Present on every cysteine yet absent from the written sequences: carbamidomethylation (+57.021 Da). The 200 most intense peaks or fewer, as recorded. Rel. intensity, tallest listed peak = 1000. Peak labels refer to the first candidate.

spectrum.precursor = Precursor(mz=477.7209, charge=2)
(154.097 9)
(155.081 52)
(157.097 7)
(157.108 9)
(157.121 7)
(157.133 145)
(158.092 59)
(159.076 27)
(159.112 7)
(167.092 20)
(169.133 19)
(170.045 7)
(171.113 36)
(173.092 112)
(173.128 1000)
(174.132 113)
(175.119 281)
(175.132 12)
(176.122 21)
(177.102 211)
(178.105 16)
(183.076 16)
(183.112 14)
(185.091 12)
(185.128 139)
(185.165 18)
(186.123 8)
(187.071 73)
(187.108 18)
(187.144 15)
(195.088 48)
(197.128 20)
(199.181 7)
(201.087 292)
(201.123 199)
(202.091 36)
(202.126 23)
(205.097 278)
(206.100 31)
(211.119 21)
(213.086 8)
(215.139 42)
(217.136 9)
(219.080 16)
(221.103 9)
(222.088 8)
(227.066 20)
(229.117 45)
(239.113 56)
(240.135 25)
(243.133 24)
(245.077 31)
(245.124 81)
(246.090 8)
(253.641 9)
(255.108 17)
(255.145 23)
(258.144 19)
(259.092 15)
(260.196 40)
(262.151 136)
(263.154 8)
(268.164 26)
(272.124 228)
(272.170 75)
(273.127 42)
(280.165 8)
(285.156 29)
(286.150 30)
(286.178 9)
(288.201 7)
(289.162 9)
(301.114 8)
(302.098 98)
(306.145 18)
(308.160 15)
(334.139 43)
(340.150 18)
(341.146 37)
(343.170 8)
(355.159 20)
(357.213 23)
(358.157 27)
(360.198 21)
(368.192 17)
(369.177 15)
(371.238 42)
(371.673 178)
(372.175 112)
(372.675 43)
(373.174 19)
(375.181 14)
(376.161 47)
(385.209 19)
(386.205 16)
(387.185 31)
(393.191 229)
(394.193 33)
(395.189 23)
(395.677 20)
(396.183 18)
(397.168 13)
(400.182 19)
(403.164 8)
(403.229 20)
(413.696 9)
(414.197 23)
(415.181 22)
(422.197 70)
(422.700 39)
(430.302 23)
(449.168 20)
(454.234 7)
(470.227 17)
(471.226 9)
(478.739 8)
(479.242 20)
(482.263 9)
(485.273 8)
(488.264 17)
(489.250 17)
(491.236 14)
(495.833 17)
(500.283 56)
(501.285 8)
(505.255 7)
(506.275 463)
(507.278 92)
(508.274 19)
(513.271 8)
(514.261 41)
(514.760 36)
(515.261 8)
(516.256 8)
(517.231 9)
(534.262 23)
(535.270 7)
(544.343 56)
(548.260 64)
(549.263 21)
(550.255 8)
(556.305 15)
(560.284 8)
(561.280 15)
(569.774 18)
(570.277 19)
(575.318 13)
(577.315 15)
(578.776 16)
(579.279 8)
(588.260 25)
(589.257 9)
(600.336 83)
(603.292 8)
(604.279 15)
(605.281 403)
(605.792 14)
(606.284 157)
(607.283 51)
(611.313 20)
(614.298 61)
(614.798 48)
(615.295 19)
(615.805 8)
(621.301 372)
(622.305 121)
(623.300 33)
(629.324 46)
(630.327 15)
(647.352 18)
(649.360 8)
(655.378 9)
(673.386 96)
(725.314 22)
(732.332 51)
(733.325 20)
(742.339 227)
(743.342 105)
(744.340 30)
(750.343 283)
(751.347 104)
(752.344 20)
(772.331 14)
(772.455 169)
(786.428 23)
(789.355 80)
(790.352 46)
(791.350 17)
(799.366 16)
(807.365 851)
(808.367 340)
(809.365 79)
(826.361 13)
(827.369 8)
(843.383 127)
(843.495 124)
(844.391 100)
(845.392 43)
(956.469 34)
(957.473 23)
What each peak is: y1 +R at 175.119, y2 +S at 262.151, y3 +M at 393.191, y4 +L at 506.275, y4(2+) at 253.641, y5 +D at 621.301, y6 +E at 750.343, y7 +G at 807.365, b2 +FG at 205.097, b3 +E at 334.139, b4 +D at 449.168, y1-18 at 157.108, y1-17 at 158.092, y2-17 at 245.124, y3-18 at 375.181, y3-17 at 376.161, y4-18 at 488.264, y4-17 at 489.250, y5-18 at 603.292, y5-17 at 604.279, y6-18 at 732.332, y7-18 at 789.355, y7-17(2+) at 395.677, a2 at 177.102, a3 at 306.145, int. GED at 302.098, int. GEDL at 415.181, y1 iso1 at 176.122, a2 iso1 at 178.105, b2 iso1 at 206.100, y2 iso1 at 263.154, y3 iso1 at 394.193, y7-17(2+) iso1 at 396.183, y4 iso1 at 507.278, y5 iso1 at 622.305, y6 iso1 at 751.347, y6 iso2 at 752.344, y7-18 iso1 at 790.352, y7-18 iso2 at 791.350, y7 iso1 at 808.367, y7 iso2 at 809.365
First choice: FGEDLMSR (99%)
Error: -0.4 ppm
Share of listed intensity explained: 39%
Bond coverage: 7 of 7
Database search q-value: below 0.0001
Protein match: Iron-sulfur cluster-binding protein (SPO2041, Q5LRT3)
Protein positions: 251-258
Protein's organism: Ruegeria pomeroyi
Residues the ladder does not order: none
Probable second peptide in the scan: SIAEALTHGGMANR, charge 3, m/z 476.57; its peaks: b2 at 201.123, y2 at 289.162, y3 at 360.198, y4 at 491.236, y5 at 548.260, y6 at 605.281, y7 at 742.339, y8 at 843.383, y9 at 956.469

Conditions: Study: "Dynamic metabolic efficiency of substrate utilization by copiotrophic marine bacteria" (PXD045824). The study covers Alteromonas macleodii and Ruegeria pomeroyi DSS-3. Sample details: strain: DSS-3; material: cells; medium: acetate. Peptides were produced with trypsin as the protease. The experiment used Orbitrap Fusion as its mass spectrometer.